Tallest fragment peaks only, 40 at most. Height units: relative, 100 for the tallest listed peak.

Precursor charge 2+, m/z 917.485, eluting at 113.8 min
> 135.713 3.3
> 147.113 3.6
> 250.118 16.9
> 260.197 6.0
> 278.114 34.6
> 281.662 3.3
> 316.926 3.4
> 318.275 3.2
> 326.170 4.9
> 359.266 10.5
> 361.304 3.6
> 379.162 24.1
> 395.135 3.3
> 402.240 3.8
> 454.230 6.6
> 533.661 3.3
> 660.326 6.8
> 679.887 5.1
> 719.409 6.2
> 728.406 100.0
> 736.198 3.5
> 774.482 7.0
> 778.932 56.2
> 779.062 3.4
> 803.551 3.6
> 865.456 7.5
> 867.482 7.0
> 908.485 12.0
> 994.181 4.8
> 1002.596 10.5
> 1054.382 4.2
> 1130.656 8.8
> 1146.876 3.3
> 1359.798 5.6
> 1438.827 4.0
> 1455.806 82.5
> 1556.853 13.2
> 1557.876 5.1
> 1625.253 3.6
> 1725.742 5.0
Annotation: y1 +K 147.113; y2 +L 260.197; y3 +V 359.266; y11(2+) 679.887; y12 +P 1455.806; y12(2+) 728.406; y13 +T 1556.853; y13(2+) 778.932; b2 +NY 278.114; b3 +T 379.162; y12-H2O(2+) 719.409; a2 250.118; p-H2O(2+) 908.485; internal PK(+100.02) 326.170; internal PK(+100.02)Q 454.230
Rank 1: NYTPK(+100.02)QDLSQSIVLK
ID confidence: confident
Elemental formula: C81H132N20O28; Monoisotopic mass: 1832.9520 Da; Matched intensity: 76%; Backbone bonds with an ion: 6 of 14; Taxon: Saccharomyces cerevisiae; Precursor neutral mass: 1832.955 Da

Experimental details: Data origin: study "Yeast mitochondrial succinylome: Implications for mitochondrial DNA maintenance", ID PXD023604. Source species: Saccharomyces cerevisiae. The study maps lysine succinylation of proteins in purified mitochondria of Saccharomyces cerevisiae. Mitoplasts from wild type and an LSC1 deletion strain (succinyl-CoA ligase subunit) were analysed in biological triplicates, with anti-succinyllysine enrichment and a protein background aliquot. Mitoplast proteins acetone-precipitated, reduced, alkylated, trypsin-digested, oxidised with H2O2, C18 SPE; 5% kept for protein background, 95% enriched with anti-succinyllysine antibody resin; LC-MS/MS on LTQ Orbitrap Elite. The peptides result from digestion with trypsin. The measurements used LTQ Orbitrap Elite as the mass spectrometer and HCD for fragmentation.